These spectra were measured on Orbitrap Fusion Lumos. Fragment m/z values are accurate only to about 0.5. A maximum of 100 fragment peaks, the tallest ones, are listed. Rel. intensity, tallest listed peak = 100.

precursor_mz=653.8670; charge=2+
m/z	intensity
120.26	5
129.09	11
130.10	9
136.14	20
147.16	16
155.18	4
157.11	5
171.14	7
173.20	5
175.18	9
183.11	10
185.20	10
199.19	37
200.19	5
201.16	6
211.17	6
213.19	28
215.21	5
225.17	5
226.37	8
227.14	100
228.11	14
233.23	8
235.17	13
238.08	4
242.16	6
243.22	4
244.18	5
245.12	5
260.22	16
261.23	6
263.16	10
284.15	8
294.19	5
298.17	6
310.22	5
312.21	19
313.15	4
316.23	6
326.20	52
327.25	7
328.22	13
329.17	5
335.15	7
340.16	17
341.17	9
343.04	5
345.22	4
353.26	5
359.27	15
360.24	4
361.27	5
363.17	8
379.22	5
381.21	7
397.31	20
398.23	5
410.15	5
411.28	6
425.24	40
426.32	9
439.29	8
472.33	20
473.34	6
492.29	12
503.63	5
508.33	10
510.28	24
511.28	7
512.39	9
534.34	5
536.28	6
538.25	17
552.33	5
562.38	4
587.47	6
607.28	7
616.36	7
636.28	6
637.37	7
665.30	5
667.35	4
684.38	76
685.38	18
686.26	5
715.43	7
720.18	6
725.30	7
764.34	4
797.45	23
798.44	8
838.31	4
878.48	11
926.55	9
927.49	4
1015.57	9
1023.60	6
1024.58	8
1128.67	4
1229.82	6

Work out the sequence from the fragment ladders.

The uncharged mass of the precursor at m/z 653.8670 (2+) is 1305.719 Da.

y series from the C-terminal end, starting value H2O + H+ (19.018):
y1 147.16: +128.14 = K/Q
y2 260.22: +113.06 = L/I
y3 359.27: +99.05 = V
y4 472.33: +113.06 = L/I
y5 587.47: +115.14 = D
y6 684.38: +96.91 = P
y7 797.45: +113.07 = L/I
y8 926.55: +129.10 = E
y9 1023.60: +97.05 = P
End of the y ladder to MH+: 283.13 = possibly P + W

From the N-terminus, the b series, with one proton (1.007) as its origin:
b ion 183.11: +182.10 = a stretch of undetermined residues
b ion 284.15: +101.04 = T
b ion 381.21: +97.06 = P
b ion 510.28: +129.07 = E

Putting the steps together: [182.10]TPELPDLVL(K/Q). This is not a full sequence. L is written for L/I.

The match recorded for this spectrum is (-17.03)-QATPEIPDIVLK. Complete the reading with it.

- (-17.03)-QA: calculated 182.069, observed 182.10
Calculated mass 1305.718 Da; observed 1305.719 Da.

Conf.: secure
Explained peaks: y1-H2O at 129.09 | y1 at 147.16 | a2 at 155.18 | b2 at 183.11 | y2-H2O at 242.16 | y2 at 260.22 | b3 at 284.15 | a4 at 353.26 | y3 at 359.27 | y3 M+1 at 360.24 | b4-H2O at 363.17 | b4 at 381.21 | y4 at 472.33 | y4 M+1 at 473.34 | b5-H2O at 492.29 | b5 at 510.28 | b5 M+1 at 511.28 | y9 2+ at 512.39 | y5 at 587.47 | y6 at 684.38 | y6 M+1 at 685.38 | y7 at 797.45 | y7 M+1 at 798.44 | y8 at 926.55 | y8 M+1 at 927.49 | y9 at 1023.60